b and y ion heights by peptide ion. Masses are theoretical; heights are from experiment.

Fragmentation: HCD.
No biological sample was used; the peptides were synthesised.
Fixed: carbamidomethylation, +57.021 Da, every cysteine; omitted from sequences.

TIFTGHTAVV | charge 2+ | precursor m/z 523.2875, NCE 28
1. 118.0863,17% y1
2. 215.1390,62% b2
3. 217.1547,8% y2
4. 362.2074,4% b3
5. 379.6952,1% b7++
6. 389.2395,1% y4
7. 415.2138,9% b8++
8. 416.2216,4% y8++
9. 463.2551,1% b4
10. 464.7480,1% b9++
11. 472.7636,1% y9++
12. 583.3198,8% y6
13. 657.3355,2% b6
14. 684.3675,15% y7
15. 758.3832,2% b7
16. 829.4203,18% b8
17. 831.4359,100% y8
18. 928.4887,16% b9
19. 944.5200,1% y9

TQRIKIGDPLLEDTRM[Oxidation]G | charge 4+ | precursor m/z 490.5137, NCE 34
1. 230.1135,15% b2
2. 337.1978,3% b9+++
3. 370.7425,4% b6++
4. 379.1758,6% y3
5. 386.2146,14% b3
6. 399.2532,11% b7++
7. 456.7667,92% b8++
8. 480.2235,55% y4
9. 499.2987,84% b4
10. 505.2931,67% b9++
11. 561.8351,100% b10++
12. 595.2504,55% y5
13. 627.3937,11% b5
14. 724.2930,55% y6
15. 740.4777,9% b6
16. 797.4992,10% b7
17. 837.3771,21% y7
18. 912.5261,30% b8

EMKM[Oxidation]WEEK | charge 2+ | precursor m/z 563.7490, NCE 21
1. 147.1128,32% y1
2. 276.1554,56% y2
3. 405.1980,10% y3
4. 433.7075,33% y6++
5. 499.2277,100% y7++
6. 591.2773,26% y4
7. 722.3000,14% b5
8. 738.3127,29% y5
9. 851.3427,35% b6
10. 866.4077,25% y6
11. 980.3852,16% b7

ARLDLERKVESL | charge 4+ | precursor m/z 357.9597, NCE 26
1. 114.5764,5% b2++
2. 132.1019,27% y1
3. 219.1339,17% y2
4. 228.1455,67% b2
5. 228.6319,9% b4++
6. 341.2296,15% b3
7. 404.2349,9% b10+++
8. 427.7458,30% b7++
9. 430.7455,23% y7++
10. 433.2456,53% b11+++
11. 453.2648,18% y11+++
12. 456.2565,100% b4
13. 487.2875,52% y8++
14. 491.7932,23% b8++
15. 544.8010,28% y9++
16. 569.3406,23% b5
17. 605.8488,13% b10++

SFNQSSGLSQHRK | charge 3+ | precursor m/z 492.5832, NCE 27
1. 147.1128,1% y1
2. 235.1077,12% b2
3. 303.2139,1% y2
4. 328.1854,1% y5++
5. 349.1506,1% b3
6. 384.7274,1% y6++
7. 413.2381,2% y7++
8. 440.2728,1% y3
9. 456.7541,6% y8++
10. 477.2092,1% b4
11. 500.2701,25% y9++
12. 564.2994,17% y10++
13. 568.3314,1% y4
14. 621.3209,100% y11++
15. 655.3634,2% y5
16. 694.8551,3% y12++
17. 768.4475,1% y6
18. 825.4689,1% y7
19. 912.5010,2% y8
20. 999.5330,4% y9